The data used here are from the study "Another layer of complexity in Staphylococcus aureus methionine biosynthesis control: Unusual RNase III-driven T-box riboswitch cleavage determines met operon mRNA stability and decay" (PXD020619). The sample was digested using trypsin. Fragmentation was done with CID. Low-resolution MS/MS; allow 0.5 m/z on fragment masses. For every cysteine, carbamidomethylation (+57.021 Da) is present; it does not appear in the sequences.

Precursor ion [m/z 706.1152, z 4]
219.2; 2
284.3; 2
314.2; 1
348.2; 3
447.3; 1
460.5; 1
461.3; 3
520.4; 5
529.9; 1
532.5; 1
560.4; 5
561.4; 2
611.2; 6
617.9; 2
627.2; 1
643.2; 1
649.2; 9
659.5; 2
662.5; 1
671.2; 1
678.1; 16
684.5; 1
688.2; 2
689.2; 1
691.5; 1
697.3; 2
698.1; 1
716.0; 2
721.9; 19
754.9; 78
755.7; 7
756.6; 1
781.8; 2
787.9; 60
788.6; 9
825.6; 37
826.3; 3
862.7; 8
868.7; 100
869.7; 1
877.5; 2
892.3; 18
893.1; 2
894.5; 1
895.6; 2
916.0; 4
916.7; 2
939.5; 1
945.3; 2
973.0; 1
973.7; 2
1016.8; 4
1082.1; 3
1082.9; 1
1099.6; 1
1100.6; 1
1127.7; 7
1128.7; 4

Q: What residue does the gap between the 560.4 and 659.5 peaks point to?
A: The gap equals 99.1 and corresponds to valine (V), which has a residue mass of 99.1.

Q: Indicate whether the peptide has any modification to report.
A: Yes, list a heavy SILAC label on K12, a heavy SILAC label on K21 and a heavy SILAC label on K25.

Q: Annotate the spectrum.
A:
y11^2: 617.9
y16^2: 916.0
y16^3: 611.2
y17^3 +N: 649.2
y18^2 +S: 1016.8
y18^3: 678.1
y19^2 +M: 1082.1
y19^3: 721.9
y20^3 +V: 754.9
y21^3 +V: 787.9
y22^3 +L: 825.6
y23^3 +E: 868.7
y24^3 +A: 892.3
b2 +FA: 219.2
b3 +E: 348.2
b4 +L: 461.3
b5 +V: 560.4
b6 +V: 659.5
y23-H2O^3: 862.7
b5 13C: 561.4

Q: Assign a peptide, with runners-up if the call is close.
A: FAELVVMSNPSK(+8)FEDAEDIAK(+8)ESLK(+8) [99%]

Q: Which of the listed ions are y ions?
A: y11, y16, y17, y18, y19, y20, y21, y22, y23 and y24.

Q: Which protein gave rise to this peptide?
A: Uncharacterized protein (NWMN_1196, A0A0H3KG60), residues 10 to 34.

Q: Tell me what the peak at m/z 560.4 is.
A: m/z 560.4 = b5; the first 5 residues (FAELV), charge 1+.

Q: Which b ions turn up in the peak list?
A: b2, b3, b4, b5 and b6.